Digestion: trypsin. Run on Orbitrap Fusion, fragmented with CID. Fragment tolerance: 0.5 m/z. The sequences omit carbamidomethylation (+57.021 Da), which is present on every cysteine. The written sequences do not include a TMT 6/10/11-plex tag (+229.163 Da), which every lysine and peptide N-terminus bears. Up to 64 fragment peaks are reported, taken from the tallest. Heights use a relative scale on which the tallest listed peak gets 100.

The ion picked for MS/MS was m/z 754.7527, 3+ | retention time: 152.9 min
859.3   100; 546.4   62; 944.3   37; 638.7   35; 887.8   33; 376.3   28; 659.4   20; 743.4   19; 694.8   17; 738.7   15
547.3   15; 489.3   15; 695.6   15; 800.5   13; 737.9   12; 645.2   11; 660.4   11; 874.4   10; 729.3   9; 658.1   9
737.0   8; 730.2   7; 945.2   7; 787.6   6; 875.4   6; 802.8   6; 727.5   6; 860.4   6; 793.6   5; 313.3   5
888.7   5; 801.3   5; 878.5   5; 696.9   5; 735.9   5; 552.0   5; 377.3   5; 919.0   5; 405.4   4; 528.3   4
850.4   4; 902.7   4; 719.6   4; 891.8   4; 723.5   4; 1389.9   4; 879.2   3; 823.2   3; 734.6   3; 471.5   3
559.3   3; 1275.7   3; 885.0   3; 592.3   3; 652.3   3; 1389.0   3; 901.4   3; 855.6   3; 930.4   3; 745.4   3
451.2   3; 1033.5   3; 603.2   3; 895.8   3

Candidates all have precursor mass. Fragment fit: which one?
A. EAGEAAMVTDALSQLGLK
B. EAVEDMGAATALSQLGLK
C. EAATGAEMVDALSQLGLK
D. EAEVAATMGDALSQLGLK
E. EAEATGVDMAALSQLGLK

Pick D, EAEVAATMGDALSQLGLK. The matched b and y ions number 9 for A, 11 for B, 11 for C, 14 for D and 11 for E.

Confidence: confident, 99%
Identified fragments: 376.3 is y1 +K, 489.3 is y2 +L, 546.4 is y3 +G, 659.4 is y4 +L, 787.6 is y5 +Q, 874.4 is y6 +S, 559.3 is b3 +EAE, 658.1 is b4 +V, 729.3 is b5 +A, 800.5 is b6 +A, 901.4 is b7 +T, 1275.7 is b11, 638.7 is b11^2, 694.8 is b12^2 +L, 738.7 is b13^2 +S, 859.3 is b15^2 +QL, 887.8 is b16^2 +G, 944.3 is b17^2 +L, 528.3 is y3-H2O, 377.3 is y1+i, 547.3 is y3+i, 660.4 is y4+i, 801.3 is b6+i, 875.4 is y6+i